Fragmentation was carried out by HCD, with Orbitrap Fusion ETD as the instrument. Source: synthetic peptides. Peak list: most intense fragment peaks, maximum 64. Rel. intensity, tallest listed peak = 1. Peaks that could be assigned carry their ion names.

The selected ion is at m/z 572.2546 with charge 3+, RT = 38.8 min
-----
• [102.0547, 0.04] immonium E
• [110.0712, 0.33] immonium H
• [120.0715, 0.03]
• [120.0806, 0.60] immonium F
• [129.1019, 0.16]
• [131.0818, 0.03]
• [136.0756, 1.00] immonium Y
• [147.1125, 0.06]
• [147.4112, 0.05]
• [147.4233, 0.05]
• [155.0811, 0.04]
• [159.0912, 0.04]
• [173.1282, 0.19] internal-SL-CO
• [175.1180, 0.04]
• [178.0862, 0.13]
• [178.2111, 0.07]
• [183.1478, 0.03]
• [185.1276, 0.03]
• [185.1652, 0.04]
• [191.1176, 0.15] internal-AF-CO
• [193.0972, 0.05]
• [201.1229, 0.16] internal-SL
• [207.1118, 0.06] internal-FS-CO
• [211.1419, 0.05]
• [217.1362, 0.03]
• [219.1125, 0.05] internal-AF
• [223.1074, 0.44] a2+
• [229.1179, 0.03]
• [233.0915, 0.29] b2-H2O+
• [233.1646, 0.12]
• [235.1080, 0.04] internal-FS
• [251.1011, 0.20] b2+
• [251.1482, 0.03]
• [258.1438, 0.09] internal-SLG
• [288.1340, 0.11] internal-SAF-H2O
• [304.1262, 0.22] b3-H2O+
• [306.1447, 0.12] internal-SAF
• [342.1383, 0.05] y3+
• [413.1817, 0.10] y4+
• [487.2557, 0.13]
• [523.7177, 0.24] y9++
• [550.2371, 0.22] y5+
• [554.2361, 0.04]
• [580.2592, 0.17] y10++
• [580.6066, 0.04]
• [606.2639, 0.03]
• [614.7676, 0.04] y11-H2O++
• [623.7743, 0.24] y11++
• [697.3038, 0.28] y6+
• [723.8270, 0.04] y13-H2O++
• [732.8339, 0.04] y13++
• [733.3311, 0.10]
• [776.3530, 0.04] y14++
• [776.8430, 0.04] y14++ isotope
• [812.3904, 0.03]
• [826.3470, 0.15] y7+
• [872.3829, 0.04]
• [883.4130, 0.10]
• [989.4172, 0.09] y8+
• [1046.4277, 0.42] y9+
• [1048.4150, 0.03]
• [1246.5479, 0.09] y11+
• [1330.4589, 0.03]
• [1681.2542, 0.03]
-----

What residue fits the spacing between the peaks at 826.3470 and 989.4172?
Gap 163.0702: tyrosine (Y), residue mass 163.0633.

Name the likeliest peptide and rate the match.
YSAFSLGYEFHAGHE, 99%

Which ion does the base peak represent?
m/z 136.0756: immonium Y, the immonium ion of tyrosine.